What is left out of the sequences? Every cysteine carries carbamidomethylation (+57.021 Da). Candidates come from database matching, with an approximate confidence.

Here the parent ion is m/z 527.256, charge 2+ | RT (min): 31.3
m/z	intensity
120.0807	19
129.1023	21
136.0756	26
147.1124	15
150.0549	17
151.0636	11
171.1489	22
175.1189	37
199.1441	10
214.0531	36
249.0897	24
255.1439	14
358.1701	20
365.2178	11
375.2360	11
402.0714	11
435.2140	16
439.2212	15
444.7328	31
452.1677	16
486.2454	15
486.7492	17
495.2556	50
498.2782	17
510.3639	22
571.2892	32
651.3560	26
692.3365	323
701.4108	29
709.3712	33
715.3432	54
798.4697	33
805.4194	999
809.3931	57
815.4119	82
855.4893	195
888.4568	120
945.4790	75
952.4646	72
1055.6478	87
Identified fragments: y1 +R 175.1189, y3 +SI 375.2360, y6 +N[-17.0265]GY 692.3365, y7 +I 805.4194, y8 +M[+15.9949] 952.4646, b2 +TM[+15.9949] 249.0897, y8-CH4SO 888.4568, p-CH4SO^2 495.2556, Imm-Y 136.0756
Peptide candidates:
1) TM[+15.9949]IN[-17.0265]GYSIR (0.55)
2) another sequence or form (0.45)

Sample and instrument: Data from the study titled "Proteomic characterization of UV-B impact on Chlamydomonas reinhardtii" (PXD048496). Sample species: Chlamydomonas reinhardtii. Conditions of this sample: material: cells, membrane-enriched pellet; treatment: UV-B; time: 16 h; medium: High Salt Medium. The peptides come from proteins digested with trypsin. Measurements were performed with Q Exactive HF as the instrument.